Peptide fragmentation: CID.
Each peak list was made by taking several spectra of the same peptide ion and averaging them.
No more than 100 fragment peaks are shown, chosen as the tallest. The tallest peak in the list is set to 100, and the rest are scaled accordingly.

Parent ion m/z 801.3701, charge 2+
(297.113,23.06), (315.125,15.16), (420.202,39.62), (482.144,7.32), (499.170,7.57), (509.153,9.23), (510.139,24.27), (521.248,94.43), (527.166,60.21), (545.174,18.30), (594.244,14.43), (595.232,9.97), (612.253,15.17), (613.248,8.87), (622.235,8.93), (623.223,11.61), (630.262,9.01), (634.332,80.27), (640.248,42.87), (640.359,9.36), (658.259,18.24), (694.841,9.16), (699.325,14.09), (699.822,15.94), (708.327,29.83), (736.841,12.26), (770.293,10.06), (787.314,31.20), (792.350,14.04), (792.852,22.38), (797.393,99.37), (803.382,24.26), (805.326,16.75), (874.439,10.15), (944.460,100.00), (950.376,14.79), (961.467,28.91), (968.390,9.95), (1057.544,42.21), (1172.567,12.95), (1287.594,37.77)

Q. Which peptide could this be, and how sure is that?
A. EGQN[Deamidated]DIFYITGESK [almost certain, 99%]

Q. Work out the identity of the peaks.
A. 297.113: b3-H2O | 315.125: b3 | 420.202: y4 | 521.248: y5 | 527.166: b5-H2O | 545.174: b5 | 630.262: a6 | 634.332: y6 | 640.248: b6-H2O | 658.259: b6 | 699.325: y12-H2O 2+ | 699.822: y12-NH3 2+ | 708.327: y12 2+ | 736.841: y13 2+ | 787.314: b7-H2O | 792.350: precursor-H2O 2+ | 792.852: precursor-NH3 2+ | 797.393: y7 | 805.326: b7 | 944.460: y8 | 950.376: b8-H2O | 968.390: b8 | 1057.544: y9 | 1172.567: y10 | 1287.594: y11

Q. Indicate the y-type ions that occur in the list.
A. y4, y5, y6, y7, y8, y9, y10, y11, y12 and y13.

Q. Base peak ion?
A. The ion y8 gives the peak at m/z 944.460; it corresponds to the last 8 residues (FYITGESK), charge 1+.

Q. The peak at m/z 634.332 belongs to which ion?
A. m/z 634.332 is identified as y6, representing the last 6 residues (ITGESK), charge 1+.

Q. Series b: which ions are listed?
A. b3, b5, b6, b7 and b8.